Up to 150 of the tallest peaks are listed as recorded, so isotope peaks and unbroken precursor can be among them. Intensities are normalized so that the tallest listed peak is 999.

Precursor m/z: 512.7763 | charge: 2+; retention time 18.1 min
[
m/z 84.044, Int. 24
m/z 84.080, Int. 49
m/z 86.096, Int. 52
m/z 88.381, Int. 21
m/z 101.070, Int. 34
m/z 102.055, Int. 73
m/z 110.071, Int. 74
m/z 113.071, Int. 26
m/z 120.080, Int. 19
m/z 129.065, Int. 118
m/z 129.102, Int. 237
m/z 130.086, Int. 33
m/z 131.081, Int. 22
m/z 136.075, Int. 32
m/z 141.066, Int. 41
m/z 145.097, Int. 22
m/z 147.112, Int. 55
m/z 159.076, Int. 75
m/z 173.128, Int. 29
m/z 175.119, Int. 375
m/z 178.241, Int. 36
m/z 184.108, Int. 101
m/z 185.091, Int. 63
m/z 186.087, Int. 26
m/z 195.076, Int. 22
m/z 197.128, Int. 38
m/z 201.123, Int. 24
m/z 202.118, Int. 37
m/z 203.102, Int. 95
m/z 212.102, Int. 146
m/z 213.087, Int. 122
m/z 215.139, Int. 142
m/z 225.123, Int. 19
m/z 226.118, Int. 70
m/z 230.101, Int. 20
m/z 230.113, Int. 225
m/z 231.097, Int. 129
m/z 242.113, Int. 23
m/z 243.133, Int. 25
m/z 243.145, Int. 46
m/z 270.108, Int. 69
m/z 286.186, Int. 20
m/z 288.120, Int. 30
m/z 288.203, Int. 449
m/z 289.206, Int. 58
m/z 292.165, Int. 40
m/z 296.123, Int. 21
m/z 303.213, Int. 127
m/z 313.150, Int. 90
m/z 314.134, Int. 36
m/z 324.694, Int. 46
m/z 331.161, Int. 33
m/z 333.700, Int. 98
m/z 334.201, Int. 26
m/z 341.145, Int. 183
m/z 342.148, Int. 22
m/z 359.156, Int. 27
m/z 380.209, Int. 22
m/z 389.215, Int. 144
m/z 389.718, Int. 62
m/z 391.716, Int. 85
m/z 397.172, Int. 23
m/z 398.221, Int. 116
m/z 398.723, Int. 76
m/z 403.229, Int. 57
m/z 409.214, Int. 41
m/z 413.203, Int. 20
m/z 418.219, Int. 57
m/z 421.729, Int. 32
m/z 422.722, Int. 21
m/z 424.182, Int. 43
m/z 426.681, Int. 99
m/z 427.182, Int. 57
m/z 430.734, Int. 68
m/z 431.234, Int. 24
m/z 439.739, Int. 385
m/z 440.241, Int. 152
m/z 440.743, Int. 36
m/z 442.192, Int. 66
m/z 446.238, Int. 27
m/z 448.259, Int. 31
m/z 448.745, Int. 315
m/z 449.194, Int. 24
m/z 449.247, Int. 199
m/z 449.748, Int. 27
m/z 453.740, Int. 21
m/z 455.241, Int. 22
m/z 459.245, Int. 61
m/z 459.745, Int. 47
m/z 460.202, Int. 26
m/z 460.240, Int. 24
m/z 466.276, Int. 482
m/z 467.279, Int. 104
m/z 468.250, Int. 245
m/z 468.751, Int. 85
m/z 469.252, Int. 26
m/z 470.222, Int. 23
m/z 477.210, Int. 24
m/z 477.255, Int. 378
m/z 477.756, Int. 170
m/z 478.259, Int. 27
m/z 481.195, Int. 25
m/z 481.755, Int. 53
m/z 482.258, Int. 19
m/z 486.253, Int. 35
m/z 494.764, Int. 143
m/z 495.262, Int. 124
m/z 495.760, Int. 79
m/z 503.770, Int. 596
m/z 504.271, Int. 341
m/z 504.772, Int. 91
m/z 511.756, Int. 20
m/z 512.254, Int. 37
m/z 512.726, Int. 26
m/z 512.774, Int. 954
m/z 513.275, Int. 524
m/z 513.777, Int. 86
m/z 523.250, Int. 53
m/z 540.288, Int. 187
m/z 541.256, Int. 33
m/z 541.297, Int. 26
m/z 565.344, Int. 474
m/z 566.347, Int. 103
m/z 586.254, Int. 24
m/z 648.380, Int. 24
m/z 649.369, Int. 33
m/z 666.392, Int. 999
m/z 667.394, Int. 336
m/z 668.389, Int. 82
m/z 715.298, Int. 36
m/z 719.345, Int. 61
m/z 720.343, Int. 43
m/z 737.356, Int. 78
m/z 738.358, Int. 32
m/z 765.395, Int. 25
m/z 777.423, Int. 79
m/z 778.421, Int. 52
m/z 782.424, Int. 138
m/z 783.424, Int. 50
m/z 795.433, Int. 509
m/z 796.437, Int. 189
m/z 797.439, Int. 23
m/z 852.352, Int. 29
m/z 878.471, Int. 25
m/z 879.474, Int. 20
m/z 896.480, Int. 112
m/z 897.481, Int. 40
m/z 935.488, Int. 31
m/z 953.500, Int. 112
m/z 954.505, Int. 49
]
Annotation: 175.119 y1+, 303.213 y2+, 466.276 y3+, 565.344 y4+, 666.392 y5+, 333.700 y5++, 795.433 y6+, 398.221 y6++, 896.480 y7+, 448.745 y7++, 953.500 y8+, 477.255 y8++, 129.065 b2+, 230.113 b3+, 359.156 b4+, 460.202 b5+, 286.186 y2-NH3+, 648.380 y5-H2O+, 649.369 y5-NH3+, 324.694 y5-H2O++, 777.423 y6-H2O+, 389.215 y6-H2O++, 878.471 y7-H2O+, 439.739 y7-H2O++, 935.488 y8-H2O+, 468.250 y8-H2O++, 212.102 b3-H2O+, 341.145 b4-H2O+, 442.192 b5-H2O+, 541.256 b6-H2O+, 101.070 a2+, 202.118 a3+, 331.161 a4+, 503.770 parent-H2O++, 512.774 parent++, 131.081 int. GT-CO, 141.066 int. GT-H2O, 159.076 int. GT, 173.128 int. TV-CO, 201.123 int. TV, 203.102 int. TE-CO, 213.087 int. TE-H2O, 231.097 int. TE, 270.108 int. GTE-H2O, 288.120 int. GTE, 292.165 int. YK, 84.044 imm E-H2O, 84.080 imm K-NH3, 102.055 imm E, 136.075 imm Y, 334.201 y5++ M+1, 342.148 b4-H2O+ M+1, 389.718 y6-H2O++ M+1, 398.723 y6++ M+1, 440.241 y7-H2O++ M+1, 440.743 y7-H2O++ M+2, 449.247 y7++ M+1, 449.748 y7++ M+2, 467.279 y3+ M+1, 468.751 y8-H2O++ M+1, 469.252 y8-H2O++ M+2, 477.756 y8++ M+1, 478.259 y8++ M+2, 504.271 parent-H2O++ M+1, 504.772 parent-H2O++ M+2, 513.275 parent++ M+1, 513.777 parent++ M+2, 566.347 y4+ M+1, 667.394 y5+ M+1, 778.421 y6-H2O+ M+1, 796.437 y6+ M+1, 797.439 y6+ M+2, 879.474 y7-H2O+ M+1, 897.481 y7+ M+1, 954.505 y8+ M+1
Likeliest peptide: AGTETVYKR
How sure: secure, 99%
Formula: C44H73N13O15
Intensity explained: 73%
Backbone bonds with an ion: 8 of 8
Neutral mass: 1023.538 Da
Order not fixed by the main ion series: none

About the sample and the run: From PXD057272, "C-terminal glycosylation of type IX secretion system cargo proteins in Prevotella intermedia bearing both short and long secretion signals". Sampled organism(s): Prevotella intermedia ATCC 25611 = DSM 20706. Sample conditions: strain: ATCC 25611; medium: brain-heart infusion and tryptic soy broth with hemin, vitamin K and cysteine; time: 24 h growth. Digestion was done with trypsin. Instrument and fragmentation method: Orbitrap Fusion Lumos, HCD.